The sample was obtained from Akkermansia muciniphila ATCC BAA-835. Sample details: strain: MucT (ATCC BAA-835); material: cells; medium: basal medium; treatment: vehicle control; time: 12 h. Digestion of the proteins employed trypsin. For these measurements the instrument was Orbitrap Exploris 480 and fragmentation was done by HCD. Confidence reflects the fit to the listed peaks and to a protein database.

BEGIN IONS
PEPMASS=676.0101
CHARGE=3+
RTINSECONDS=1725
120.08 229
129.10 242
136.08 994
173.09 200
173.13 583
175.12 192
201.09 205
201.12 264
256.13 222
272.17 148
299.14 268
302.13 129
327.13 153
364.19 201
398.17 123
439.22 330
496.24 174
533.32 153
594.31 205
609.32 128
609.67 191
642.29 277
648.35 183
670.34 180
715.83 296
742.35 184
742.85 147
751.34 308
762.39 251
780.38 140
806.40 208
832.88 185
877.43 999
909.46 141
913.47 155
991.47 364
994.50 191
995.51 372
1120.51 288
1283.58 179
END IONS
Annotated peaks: [(762.39, "y6"), (120.08, "imm F"), (806.40, "y13++"), (201.09, "b2"), (173.09, "a2"), (175.12, "y1"), (742.35, "y12++"), (648.35, "y5"), (670.34, "prec-NH3+++"), (913.47, "y15++"), (533.32, "y4"), (909.46, "y7"), (302.13, "b3"), (609.32, "y15+++")]
Suggested sequence: AETIKKMEADFNDMVKR
Certainty: confident
Molecular formula: C86H144N24O28S2; Organism: Akkermansia muciniphila; Neutral mass: 2025.008 Da; Residues the ladder does not order: A1-E2, K6-D10, M14-K16
Likely interfering peptide: SLYYAFYENPGEHNAPR/3 at m/z 676.65, with b2 201.12, y2 272.17, b3 364.19, y5 594.31, y7 780.38, y8 877.43, y9 991.47, y10 1120.51, y11 1283.58